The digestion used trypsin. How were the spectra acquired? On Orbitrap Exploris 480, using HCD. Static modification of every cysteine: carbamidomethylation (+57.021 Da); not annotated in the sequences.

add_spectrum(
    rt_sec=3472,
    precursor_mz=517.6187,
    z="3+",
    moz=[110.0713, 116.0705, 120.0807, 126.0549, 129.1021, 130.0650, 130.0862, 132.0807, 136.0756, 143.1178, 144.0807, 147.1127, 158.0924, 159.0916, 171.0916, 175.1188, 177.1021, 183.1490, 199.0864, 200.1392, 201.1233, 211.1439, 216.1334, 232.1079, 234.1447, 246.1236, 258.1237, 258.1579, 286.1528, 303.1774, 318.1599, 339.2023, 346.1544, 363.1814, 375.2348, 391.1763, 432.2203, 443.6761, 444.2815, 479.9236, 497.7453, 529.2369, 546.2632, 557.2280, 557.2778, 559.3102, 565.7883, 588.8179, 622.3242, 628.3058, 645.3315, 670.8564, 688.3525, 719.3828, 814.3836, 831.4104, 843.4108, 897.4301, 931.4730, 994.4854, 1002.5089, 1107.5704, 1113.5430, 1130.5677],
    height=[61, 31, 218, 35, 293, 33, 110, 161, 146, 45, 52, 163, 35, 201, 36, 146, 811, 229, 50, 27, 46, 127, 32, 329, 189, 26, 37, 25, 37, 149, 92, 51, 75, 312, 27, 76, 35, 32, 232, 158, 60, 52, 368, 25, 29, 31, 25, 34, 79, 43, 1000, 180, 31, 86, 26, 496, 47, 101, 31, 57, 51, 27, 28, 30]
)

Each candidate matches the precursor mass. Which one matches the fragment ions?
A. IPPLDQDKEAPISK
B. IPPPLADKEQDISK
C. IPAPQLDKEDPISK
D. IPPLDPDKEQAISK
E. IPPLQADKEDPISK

E - IPPLQADKEDPISK. The b and y ion matches total 11 for A, 6 for B, 10 for C, 8 for D and 14 for E.

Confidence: secure
Fragment assignments: 129.1021 -> y1-H2O+, 130.0862 -> y1-NH3+, 147.1127 -> y1+, 183.1490 -> a2+, 211.1439 -> b2+, 216.1334 -> y2-H2O+, 234.1447 -> y2+, 339.2023 -> internal PLQ, 444.2815 -> y4+, 479.9236 -> y13+++, 557.2778 -> y10-NH3++, 559.3102 -> y5+, 565.7883 -> y10++, 622.3242 -> y11++, 670.8564 -> y12++, 688.3525 -> y6+, 719.3828 -> y13++, 931.4730 -> y8+, 1002.5089 -> y9+, 1107.5704 -> b10+, 1113.5430 -> y10-NH3+, 1130.5677 -> y10+